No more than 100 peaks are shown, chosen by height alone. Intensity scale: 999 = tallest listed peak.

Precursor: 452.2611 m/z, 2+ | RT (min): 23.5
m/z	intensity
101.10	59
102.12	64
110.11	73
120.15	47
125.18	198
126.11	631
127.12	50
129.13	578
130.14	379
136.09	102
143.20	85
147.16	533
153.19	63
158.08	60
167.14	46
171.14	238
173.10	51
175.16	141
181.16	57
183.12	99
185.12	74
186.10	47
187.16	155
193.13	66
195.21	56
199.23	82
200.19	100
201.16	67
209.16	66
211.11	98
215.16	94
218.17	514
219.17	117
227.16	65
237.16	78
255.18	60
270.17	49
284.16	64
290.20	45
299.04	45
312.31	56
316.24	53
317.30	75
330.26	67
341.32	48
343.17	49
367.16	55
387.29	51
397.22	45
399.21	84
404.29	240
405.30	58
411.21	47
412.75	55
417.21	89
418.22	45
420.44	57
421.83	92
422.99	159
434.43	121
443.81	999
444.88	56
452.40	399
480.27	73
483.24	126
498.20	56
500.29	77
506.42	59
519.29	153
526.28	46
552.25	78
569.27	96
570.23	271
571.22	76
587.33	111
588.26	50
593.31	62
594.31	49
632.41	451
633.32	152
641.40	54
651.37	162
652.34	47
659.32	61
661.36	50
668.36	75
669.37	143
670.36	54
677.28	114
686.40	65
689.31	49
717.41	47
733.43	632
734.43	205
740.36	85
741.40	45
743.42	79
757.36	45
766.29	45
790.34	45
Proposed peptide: [+42.0106]-KTLDSVAK
Conf.: 0.90
Calculated monoisotopic mass: 902.5073 Da
Cleavages seen: 7 of 7
Measured neutral mass: 902.508 Da
Marked peaks: y1-H2O = 129.13, a1 = 143.20, y1 = 147.16, b1 = 171.14, y2-H2O = 200.19, y2 = 218.17, b2-NH3 = 255.18, y3 = 317.30, y4-NH3 = 387.29, y4 = 404.29, y4 13C = 405.30, b4-NH3 = 483.24, b4 = 500.29, y5 = 519.29, b5-H2O = 569.27, b5-NH3 = 570.23, b5-NH3 13C = 571.22, b5 = 587.33, b5 13C = 588.26, y6 = 632.41, y6 13C = 633.32, b6-H2O = 668.36, b6-NH3 = 669.37, b6-NH3 13C = 670.36, b6 = 686.40, y7 = 733.43, y7 13C = 734.43, b7-NH3 = 740.36, b7-NH3 13C = 741.40, b7 = 757.36

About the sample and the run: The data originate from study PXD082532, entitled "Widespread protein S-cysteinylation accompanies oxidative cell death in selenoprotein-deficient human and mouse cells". Organisms in this study: Homo sapiens and Mus musculus. Sample details: extract: in-gel tryptic digest. Enzymatic digestion was performed using trypsin. The instrument in this experiment was Orbitrap Fusion Lumos; ions were fragmented by HCD. MS2 resolution: low (0.5 m/z tolerance).